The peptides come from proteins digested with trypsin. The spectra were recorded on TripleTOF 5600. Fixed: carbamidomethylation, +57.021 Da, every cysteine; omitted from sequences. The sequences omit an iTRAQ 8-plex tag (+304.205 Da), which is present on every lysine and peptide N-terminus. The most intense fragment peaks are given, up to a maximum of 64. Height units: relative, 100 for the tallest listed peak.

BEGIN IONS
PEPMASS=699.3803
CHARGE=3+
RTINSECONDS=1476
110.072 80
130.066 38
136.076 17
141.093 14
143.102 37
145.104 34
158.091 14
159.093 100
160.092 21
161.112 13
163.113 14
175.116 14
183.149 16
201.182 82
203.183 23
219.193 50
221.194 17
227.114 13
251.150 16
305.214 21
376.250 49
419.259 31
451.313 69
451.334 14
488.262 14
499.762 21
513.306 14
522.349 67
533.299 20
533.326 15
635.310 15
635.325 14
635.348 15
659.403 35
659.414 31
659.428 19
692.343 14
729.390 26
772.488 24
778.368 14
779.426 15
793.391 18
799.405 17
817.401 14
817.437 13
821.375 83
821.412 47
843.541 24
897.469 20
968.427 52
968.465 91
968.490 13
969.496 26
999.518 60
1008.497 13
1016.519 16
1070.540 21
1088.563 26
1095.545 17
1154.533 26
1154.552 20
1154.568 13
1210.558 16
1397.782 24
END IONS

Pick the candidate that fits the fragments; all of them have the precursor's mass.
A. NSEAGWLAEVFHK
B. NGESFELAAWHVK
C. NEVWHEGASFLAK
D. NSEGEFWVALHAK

Answer: D, NSEGEFWVALHAK. b and y ions matched in the spectrum: 3 for A, 4 for B, 3 for C and 10 for D.

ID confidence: 99%
Fragment matches: 110.072 [imm(H)], 159.093 [imm(W)], 419.259 [b_1], 451.313 [y_1], 522.349 [y_2], 635.325 [b_3], 659.414 [y_3], 692.343 [b_4], 772.488 [y_4], 793.391 [a_5], 821.375 [b_5], 843.541 [y_5], 968.465 [b_6], 1154.533 [b_7]